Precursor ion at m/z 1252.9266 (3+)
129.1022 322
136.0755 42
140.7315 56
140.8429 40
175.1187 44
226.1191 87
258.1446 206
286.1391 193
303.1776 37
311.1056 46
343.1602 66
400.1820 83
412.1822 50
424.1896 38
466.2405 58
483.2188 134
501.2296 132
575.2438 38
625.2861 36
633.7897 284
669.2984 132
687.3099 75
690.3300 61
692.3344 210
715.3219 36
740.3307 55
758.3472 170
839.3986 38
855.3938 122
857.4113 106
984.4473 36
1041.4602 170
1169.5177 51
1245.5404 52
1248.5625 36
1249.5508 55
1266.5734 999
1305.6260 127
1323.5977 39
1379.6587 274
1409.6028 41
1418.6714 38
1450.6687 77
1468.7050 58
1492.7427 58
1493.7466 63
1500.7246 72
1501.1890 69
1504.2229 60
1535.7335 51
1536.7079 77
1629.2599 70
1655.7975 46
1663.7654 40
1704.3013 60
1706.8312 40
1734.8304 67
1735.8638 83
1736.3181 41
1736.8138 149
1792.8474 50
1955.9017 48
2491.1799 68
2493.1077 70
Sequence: (cam)-VEGGTWAVYERPNFAGYM(ox)YILPQGEYPEYQR (prob. 70%)
Assignments:
1266.57	y10
129.10	a1
633.79	y10++
1379.66	y11
692.33	y5
258.14	a2
286.14	b2
1041.46	y8
758.35	b7
1736.81	y29++ 13C
483.22	b5-H2O
669.30	b6-H2O
501.23	b5
1305.63	b11
855.39	y6
857.41	b8
226.12	int PQ
400.18	b4
1450.67	y23++
687.31	b6
2491.18	b21
1734.83	b15
343.16	b3
1493.75	y12 13C
690.33	y11++
1704.30	y29-CH4SO++
466.24	y3
1492.74	y12
1249.55	y10-NH3
740.33	b7-H2O
1535.73	y25++
1169.52	y9
412.18	int PQGE
311.11	int YM(ox)
1655.80	y13
175.12	y1
136.08	Imm-Y
1736.32	y29++
1706.83	a15
1663.77	b14
839.40	b8-H2O
424.19	int M(ox)YI
575.24	int PQGEY
1418.67	y23-CH4SO++
303.18	y2
1248.56	y10-H2O
984.45	y7

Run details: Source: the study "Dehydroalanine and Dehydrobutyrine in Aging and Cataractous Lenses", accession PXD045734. Organism of origin: Homo sapiens. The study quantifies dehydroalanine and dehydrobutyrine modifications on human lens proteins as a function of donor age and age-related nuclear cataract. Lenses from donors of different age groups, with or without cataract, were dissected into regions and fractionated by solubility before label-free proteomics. Sample details: material: lens fiber cells; extract: urea-insoluble fraction; lens region: outer nucleus. Peptides were produced with trypsin as the protease. Setup: Q Exactive, HCD.